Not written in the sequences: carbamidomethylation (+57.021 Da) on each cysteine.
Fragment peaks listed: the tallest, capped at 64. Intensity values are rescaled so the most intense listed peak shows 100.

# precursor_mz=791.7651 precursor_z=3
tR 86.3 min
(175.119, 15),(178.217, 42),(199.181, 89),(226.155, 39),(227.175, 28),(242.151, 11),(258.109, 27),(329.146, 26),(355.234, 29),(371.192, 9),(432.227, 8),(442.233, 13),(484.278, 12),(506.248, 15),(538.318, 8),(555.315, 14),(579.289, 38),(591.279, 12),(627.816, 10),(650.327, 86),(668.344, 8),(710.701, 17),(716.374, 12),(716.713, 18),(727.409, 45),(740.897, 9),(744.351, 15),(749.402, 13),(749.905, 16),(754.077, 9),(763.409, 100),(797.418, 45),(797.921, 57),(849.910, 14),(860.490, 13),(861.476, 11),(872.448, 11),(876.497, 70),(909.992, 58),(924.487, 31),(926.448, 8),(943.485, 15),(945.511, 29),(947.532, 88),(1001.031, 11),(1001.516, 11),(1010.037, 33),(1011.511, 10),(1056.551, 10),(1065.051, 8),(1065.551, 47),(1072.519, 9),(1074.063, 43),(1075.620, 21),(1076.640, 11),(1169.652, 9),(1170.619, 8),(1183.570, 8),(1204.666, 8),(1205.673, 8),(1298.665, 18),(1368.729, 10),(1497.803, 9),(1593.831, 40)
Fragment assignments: 175.119 = y1 +R; 579.289 = y4 +FQE; 650.327 = y5 +A; 763.409 = y6 +L; 876.497 = y7 +L; 947.532 = y8 +A; 1075.620 = y9 +K; 538.318 = y9(2+); 1204.666 = y10 +E; 1593.831 = y13 +PEY; 797.418 = y13(2+); 909.992 = y15(2+) +PK; 945.511 = y16(2+) +A; 1010.037 = y17(2+) +E; 1074.063 = y18(2+) +Q; 716.374 = y18(3+); 754.077 = y19(3+) +I; 227.175 = b2 +LI; 355.234 = b3 +Q; 484.278 = b4 +E; 555.315 = b5 +A; 1298.665 = b11; 1497.803 = b13 +KA; 749.402 = b13(2+); 1001.031 = y17-H2O(2+); 1001.516 = y17-NH3(2+); 1065.051 = y18-H2O(2+); 1065.551 = y18-NH3(2+); 860.490 = b8-NH3; 199.181 = a2; 226.155 = int. PK; 242.151 = int. IQ; 258.109 = int. QE; 329.146 = int. QEA; 371.192 = int. IQE; 442.233 = int. IQEA; 716.713 = y18(3+)+i; 749.905 = b13(2+)+i; 797.921 = y13(2+)+i; 1205.673 = y10+i
Best hit: LIQEAPKPEYEKALLAFQER
Probability: 0.99
Competing matches: none close
Modified residues: none; Chemical formula: C109H173N27O32; Theoretical neutral mass: 2372.2740 Da; Mass error: -0.2 ppm; Matched intensity: 78%; Bond coverage: 14 of 19; Order not shown by the fragments: P6-K7, P8-Y10, F17-E19

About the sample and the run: Source species: Macaca mulatta. Sample conditions: material: depleted plasma; health: cortical injury of primary motor cortex; time: 14 days after injury (before second infusion). The peptides result from digestion with trypsin. Run on Orbitrap Fusion Lumos, fragmented with HCD.